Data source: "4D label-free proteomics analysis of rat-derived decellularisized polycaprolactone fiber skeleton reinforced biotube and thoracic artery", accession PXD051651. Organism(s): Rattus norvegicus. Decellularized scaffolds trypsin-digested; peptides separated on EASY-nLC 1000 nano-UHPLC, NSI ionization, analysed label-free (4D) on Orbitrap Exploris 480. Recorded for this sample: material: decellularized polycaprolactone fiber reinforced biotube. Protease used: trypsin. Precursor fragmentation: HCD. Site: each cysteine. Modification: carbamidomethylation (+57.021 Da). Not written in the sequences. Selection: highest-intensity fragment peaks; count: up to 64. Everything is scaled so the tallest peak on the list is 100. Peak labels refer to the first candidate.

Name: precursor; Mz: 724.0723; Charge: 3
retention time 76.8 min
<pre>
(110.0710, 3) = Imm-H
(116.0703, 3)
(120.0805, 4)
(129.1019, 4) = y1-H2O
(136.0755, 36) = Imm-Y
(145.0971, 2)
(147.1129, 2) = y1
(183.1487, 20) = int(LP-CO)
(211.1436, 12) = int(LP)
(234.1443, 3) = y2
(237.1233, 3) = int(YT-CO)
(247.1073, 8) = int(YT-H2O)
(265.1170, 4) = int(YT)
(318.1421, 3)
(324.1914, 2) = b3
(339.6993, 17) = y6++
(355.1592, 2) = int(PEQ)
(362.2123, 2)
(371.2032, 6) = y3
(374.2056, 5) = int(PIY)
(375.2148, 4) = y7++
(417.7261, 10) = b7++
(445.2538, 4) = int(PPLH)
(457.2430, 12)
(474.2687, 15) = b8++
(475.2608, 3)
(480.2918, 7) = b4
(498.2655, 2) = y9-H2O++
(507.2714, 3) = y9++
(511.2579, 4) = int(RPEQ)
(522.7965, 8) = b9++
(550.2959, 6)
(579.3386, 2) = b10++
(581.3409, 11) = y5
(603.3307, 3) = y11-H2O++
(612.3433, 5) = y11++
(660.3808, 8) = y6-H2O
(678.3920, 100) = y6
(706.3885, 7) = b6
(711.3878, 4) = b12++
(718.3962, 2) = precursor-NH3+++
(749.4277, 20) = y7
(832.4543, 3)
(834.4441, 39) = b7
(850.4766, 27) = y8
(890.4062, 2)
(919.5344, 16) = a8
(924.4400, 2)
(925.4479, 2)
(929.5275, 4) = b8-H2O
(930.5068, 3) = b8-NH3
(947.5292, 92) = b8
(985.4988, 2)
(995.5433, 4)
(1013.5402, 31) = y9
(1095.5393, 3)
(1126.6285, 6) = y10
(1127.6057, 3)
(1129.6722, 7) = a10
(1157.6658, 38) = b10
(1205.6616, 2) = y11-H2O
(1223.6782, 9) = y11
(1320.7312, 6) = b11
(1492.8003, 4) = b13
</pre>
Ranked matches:
1. [Gln->pyro-Glu]-QLVRPEQLPIYTAPPLHSK - 0.99
Mods: cyclisation to pyroglutamate on the N-terminus | Elemental formula: C101H160N26O27 | Backbone bonds with an ion: 14 of 18 | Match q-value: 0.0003